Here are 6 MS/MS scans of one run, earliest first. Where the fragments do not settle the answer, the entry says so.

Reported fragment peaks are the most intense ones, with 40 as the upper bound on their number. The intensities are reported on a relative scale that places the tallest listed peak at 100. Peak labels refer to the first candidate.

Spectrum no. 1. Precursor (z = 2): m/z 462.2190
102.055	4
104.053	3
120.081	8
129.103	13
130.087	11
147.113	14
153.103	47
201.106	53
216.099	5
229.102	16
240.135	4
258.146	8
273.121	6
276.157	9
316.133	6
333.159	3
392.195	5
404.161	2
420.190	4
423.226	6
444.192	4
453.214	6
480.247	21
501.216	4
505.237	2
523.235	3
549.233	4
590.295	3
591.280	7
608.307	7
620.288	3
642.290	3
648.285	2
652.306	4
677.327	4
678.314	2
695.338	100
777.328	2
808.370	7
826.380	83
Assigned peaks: 102.055 imm. E, 104.053 imm. M, 120.081 imm. F, 129.103 y1-18, 130.087 y1-17, 147.113 y1, 201.106 a2, 216.099 int(SQ), 229.102 b2, 258.146 y2-18, 273.121 int(SQG), 276.157 y2, 316.133 b3, 333.159 int(QGF), 404.161 int(MSQG), 420.190 int(SQGF), 423.226 y3, 444.192 b4, 453.214 precursor-18^2, 480.247 y4, 501.216 b5, 590.295 y5-18, 591.280 y5-17, 608.307 y5, 620.288 a6, 648.285 b6, 677.327 y6-18, 678.314 y6-17, 695.338 y6, 777.328 b7, 808.370 y7-18, 826.380 y7
Sequence: PMSQGFEK
Confidence in the match: confident, 99%
Cleavages seen: 7 of 7; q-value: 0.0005; Protein match: OmpA family protein (DVU_1422, Q72C62); Measured neutral mass: 922.423 Da

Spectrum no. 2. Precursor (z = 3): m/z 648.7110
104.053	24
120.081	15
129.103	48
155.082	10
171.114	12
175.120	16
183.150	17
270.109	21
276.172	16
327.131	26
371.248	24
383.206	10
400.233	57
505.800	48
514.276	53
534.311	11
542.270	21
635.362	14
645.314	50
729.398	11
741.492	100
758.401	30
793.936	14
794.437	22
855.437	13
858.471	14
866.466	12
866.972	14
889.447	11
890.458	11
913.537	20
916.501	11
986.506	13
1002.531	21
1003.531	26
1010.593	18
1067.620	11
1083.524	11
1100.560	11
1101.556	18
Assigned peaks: 104.053 imm. M, 129.103 y1-18, 270.109 int(PGD), 327.131 int(GPGD), 371.248 y7^2, 505.800 y10^2, 534.311 y11^2, 635.362 b5, 741.492 y7, 913.537 y9, 916.501 b9-17, 1010.593 y10, 1067.620 y11
Sequence: MKVYLIGAGPGDPGLLTLK as its M+1 isotope
Confidence in the match: fairly confident, 90%
Cleavages seen: 5 of 18; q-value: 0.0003; Protein match: uroporphyrinogen-III C-methyltransferase (DVU_0734, Q72E45); Measured neutral mass: 1943.111 Da (M+1 peak)

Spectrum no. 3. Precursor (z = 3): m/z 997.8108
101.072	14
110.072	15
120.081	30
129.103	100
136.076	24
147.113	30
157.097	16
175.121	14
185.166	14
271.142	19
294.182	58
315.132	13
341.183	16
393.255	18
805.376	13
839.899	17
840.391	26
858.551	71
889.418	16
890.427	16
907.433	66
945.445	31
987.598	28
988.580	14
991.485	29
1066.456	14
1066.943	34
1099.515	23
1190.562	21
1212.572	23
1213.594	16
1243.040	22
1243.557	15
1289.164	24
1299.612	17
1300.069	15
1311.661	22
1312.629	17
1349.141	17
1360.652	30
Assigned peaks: none made
Sequence: unknown
Measured neutral mass: 2990.411 Da

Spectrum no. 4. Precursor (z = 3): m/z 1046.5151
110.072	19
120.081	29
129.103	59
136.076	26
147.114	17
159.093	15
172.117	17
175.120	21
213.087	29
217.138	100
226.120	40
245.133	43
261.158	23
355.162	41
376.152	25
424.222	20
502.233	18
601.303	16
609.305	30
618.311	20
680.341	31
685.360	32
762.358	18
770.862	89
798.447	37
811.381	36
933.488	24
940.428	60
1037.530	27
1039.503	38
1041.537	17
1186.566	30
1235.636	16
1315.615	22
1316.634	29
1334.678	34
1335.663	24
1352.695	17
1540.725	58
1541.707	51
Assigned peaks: 110.072 imm. H, 120.081 imm. F, 129.103 y1-18, 136.076 imm. Y, 147.114 y1, 213.087 int(PD), 217.138 a2, 226.120 int(PQ), 245.133 b2, 261.158 y3, 355.162 int(PQE), 376.152 int(PDY), 424.222 y4, 502.233 int(PQEF), 601.303 int(PQEFV), 609.305 y6, 680.341 y7, 685.360 int(PDYPLV), 762.358 y14-17^2, 770.862 y14^2, 811.381 y8, 940.428 y9, 1039.503 y10, 1186.566 y11, 1315.615 y12, 1540.725 y14
Sequence: MLPDYPLVLH(+15.99)GASSVPQEFVEMANAYGGK as its M+1 isotope
Confidence in the match: tentative, 55%
Also possible: MLP(+15.99)DYPLVLHGASSVPQEFVEMANAYGGK as its M+1 isotope - doubtful, 15%; MLPDYP(+15.99)LVLHGASSVPQEFVEMANAYGGK as its M+1 isotope - doubtful, 15%
Localization is not certain.
Protein match: fructose-bisphosphate aldolase (fba, Q72A54); Measured neutral mass: 3136.523 Da (M+1 peak)

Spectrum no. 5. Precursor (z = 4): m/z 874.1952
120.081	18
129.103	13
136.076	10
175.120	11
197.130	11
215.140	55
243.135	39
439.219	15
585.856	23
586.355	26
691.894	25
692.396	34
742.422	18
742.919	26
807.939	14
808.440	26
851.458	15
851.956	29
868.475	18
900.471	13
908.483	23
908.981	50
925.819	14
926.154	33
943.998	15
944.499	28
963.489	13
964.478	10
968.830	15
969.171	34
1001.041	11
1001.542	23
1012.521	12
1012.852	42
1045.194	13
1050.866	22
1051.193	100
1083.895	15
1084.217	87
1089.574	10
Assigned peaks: 120.081 imm. F, 175.120 y1, 215.140 a2, 243.135 b2, 439.219 b4-18, 585.856 y10^2, 586.355 y10^2 M+1, 691.894 y12^2, 692.396 y12^2 M+1, 742.422 y13^2, 742.919 y13^2 M+1, 807.939 y14^2, 808.440 y14^2 M+1, 851.458 y15^2, 851.956 y15^2 M+1, 908.483 y16^2, 908.981 y16^2 M+1, 943.998 y17^2, 944.499 y17^2 M+1
Sequence: ELVDMEGDLRDFALANSMTPDNGELVTLLRR as its M+3 isotope
Confidence in the match: leaning, 75%
Also possible: ELVDMEGDLRDFALAN(+0.98)SMTPDNGELVTLLRR as its M+2 isotope - doubtful, 10%
Deamidation and a 13C precursor both add about 1 Da.
Protein match: Carbamoyl phosphate synthase large chain (carB, Q72FQ1); Measured neutral mass: 3492.752 Da (M+3 peak)

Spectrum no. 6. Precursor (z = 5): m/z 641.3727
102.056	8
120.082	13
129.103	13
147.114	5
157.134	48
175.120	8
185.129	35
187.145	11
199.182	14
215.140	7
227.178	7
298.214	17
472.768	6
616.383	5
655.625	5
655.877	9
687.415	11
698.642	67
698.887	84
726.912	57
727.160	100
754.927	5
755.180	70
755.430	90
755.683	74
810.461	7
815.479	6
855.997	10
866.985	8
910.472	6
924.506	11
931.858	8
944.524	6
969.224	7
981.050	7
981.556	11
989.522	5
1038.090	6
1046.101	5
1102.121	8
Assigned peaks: 102.056 imm. E, 157.134 a2, 175.120 y1, 185.129 b2, 298.214 b3, 472.768 y8^2, 616.383 y5, 687.415 y6, 815.479 y7, 944.524 y8
Sequence: ALLLGDEEERLVLRPVLPMLEQAEKLAR as its M+1 isotope
Confidence in the match: fairly confident, 90%
Cleavages seen: 7 of 27; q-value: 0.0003; Protein match: Ribonuclease R (rnr, Q728Y5); Measured neutral mass: 3201.827 Da (M+1 peak)

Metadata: The study covers Nitratidesulfovibrio vulgaris str. Hildenborough and Methanococcus maripaludis S2. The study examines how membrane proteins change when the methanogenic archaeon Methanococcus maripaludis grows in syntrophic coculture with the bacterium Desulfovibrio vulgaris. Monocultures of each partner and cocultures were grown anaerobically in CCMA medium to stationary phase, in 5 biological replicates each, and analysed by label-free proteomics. Sample conditions: material: whole cells; medium: CCMA medium, anaerobic, 37 °C; time: stationary phase. Digested with trypsin. Setup: Orbitrap Exploris 480, HCD.